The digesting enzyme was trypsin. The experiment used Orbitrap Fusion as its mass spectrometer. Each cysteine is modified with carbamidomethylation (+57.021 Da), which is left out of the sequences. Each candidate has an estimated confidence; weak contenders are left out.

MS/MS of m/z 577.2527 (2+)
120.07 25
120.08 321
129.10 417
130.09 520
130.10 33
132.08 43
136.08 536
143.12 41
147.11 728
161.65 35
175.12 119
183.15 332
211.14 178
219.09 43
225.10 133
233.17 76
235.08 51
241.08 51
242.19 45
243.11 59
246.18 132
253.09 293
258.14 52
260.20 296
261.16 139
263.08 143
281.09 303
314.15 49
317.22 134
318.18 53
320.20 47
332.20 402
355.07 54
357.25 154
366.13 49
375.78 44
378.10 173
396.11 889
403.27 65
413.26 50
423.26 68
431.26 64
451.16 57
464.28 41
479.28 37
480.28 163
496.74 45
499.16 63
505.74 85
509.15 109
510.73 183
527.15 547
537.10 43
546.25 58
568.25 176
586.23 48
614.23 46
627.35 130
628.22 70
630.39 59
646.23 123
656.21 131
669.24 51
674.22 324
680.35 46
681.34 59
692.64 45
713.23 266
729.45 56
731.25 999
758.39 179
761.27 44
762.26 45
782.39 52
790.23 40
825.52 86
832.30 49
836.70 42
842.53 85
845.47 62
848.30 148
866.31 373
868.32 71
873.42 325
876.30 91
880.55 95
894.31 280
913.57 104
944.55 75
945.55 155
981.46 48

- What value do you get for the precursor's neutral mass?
  Taking the proton mass 1.00728 off the m/z and then multiplying by 2 gives 1152.491 Da.

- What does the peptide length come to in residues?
  Length: 9 residues.

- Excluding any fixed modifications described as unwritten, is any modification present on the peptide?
  Yes (formylation on the N-terminus).

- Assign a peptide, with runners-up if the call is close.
  #1 [Formyl]-DHDMFGYIK (prob. 0.90)

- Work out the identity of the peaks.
  m/z 731.25: b(6)
m/z 396.11: b(3)
m/z 147.11: y(1)
m/z 527.15: b(4)
m/z 136.08: imm Y
m/z 130.09: y(1)-NH3
m/z 129.10: y(1)-H2O
m/z 866.31: a(7)
m/z 873.42: y(7)
m/z 674.22: b(5)
m/z 120.08: imm F
m/z 281.09: b(2)
m/z 260.20: y(2)
m/z 253.09: a(2)
m/z 894.31: b(7)
m/z 713.23: b(6)-H2O
m/z 758.39: y(6)
m/z 568.25: prec-H2O++
m/z 378.10: b(3)-H2O
m/z 480.28: y(4)
m/z 263.08: b(2)-H2O
m/z 656.21: b(5)-H2O
m/z 627.35: y(5)
m/z 646.23: a(5)
m/z 509.15: b(4)-H2O
m/z 876.30: b(7)-H2O
m/z 505.74: y(8)++
m/z 423.26: y(3)
m/z 499.16: a(4)
m/z 451.16: DMFG internal
m/z 366.13: b(6)++
m/z 496.74: y(8)-H2O++
m/z 242.19: y(2)-H2O

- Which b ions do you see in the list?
  b2, b3, b4, b5, b6 and b7.

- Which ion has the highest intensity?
  For m/z 731.25, the assignment is b(6): the first 6 residues (DHDMFG), charge 1+.

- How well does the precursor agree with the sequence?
  The calculated m/z comes out at 577.2528, for an error of -0.1 ppm.

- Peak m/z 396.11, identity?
  The m/z 396.11 peak is b(3), meaning the first 3 residues (DHD), charge 1+.